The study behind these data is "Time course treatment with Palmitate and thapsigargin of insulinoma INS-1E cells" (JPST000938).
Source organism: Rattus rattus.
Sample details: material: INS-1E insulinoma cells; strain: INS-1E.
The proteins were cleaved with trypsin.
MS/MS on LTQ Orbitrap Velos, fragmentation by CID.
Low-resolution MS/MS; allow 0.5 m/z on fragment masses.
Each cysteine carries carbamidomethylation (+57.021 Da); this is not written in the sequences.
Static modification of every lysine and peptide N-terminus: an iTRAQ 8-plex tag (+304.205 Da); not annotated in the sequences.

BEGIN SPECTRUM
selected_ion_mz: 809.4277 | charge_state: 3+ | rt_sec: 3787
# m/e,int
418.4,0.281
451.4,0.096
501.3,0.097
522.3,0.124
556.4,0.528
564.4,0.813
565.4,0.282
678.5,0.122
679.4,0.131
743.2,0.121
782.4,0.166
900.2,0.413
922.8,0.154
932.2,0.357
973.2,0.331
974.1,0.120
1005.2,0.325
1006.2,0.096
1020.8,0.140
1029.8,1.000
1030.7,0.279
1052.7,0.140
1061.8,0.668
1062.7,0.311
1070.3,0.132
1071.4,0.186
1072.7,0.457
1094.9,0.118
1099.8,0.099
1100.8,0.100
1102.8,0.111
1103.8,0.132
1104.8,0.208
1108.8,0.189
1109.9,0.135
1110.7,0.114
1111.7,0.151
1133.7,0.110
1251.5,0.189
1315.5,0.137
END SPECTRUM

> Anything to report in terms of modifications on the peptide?
Yes, as follows: oxidation on M4.

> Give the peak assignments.
451.4 → y(3) +YIR
564.4 → y(4) +L
679.4 → y(5) +D
1111.7 → y(6) +K
556.4 → y(6)++
678.5 → y(8)++ +ED
743.2 → y(9)++ +E
1005.2 → y(13)++
418.4 → b(1) +L
1071.4 → b(6)
1315.5 → b(8) +ED
932.2 → b(10)++ +KD
1070.3 → b(12)++ +LY
501.3 → b(2)-H2O
565.4 → y(4) isotope

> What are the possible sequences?
LTFM[+15.9949]EEEDKDLYIR (confident)

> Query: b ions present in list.
b1, b6, b8, b10 and b12.

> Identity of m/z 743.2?
m/z 743.2, ion y(9)++, the last 9 residues (EEDKDLYIR), charge 2+.

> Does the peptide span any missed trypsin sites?
Missed after K9; count 1.